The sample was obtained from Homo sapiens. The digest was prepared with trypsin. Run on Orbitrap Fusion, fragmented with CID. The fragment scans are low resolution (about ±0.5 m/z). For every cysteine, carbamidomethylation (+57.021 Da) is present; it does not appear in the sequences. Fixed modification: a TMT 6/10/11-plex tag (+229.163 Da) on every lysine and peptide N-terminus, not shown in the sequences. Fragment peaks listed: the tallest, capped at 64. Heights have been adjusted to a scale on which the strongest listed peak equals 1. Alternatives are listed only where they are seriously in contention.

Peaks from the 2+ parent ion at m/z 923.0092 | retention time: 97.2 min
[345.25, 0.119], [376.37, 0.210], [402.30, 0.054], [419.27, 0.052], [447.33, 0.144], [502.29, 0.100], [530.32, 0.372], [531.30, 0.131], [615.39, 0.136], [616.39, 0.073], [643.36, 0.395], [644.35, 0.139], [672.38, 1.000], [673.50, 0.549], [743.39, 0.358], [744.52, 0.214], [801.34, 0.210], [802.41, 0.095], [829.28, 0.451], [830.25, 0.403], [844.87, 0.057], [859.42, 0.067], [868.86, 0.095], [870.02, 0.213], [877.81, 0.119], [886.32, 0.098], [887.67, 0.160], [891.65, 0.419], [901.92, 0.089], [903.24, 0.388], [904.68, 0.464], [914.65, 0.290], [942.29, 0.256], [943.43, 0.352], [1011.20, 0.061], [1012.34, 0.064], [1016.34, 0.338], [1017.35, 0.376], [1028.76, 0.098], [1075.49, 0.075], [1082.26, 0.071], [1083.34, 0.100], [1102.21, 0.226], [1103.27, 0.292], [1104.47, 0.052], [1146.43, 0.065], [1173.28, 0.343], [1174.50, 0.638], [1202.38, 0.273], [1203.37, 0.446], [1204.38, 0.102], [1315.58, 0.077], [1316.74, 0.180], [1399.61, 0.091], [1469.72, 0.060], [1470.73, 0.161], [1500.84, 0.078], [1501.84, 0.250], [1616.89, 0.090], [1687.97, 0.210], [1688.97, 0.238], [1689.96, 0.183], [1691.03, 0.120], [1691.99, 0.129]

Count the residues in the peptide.
Peptide length = 12 residues.

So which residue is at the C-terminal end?
The residue is lysine (K).

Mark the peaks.
447.33 = y2, 672.38 = y4, 743.39 = y5, 903.24 = y6, 1016.34 = y7, 1202.38 = y8, 1315.58 = y9, 1500.84 = y11, 402.30 = b2, 530.32 = b3, 643.36 = b4, 829.28 = b5, 942.29 = b6, 1102.21 = b7, 1173.28 = b8, 1469.72 = b11, 886.32 = y6-NH3, 801.34 = a5, 531.30 = b3 13C, 644.35 = b4 13C, 673.50 = y4 13C, 744.52 = y5 13C

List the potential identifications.
DGQLWLCAPQAK
ID confidence: 99%
Other possibilities: none in contention

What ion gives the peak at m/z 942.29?
That's b6 at m/z 942.29, in other words the first 6 residues (DGQLWL), charge 1+.

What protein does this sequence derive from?
Ubiquitin carboxyl-terminal hydrolase 9X (USP9X, Q93008), residues 667 to 678; number of other genes with the same peptide: 1.

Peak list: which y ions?
y2, y4, y5, y6, y7, y8, y9 and y11.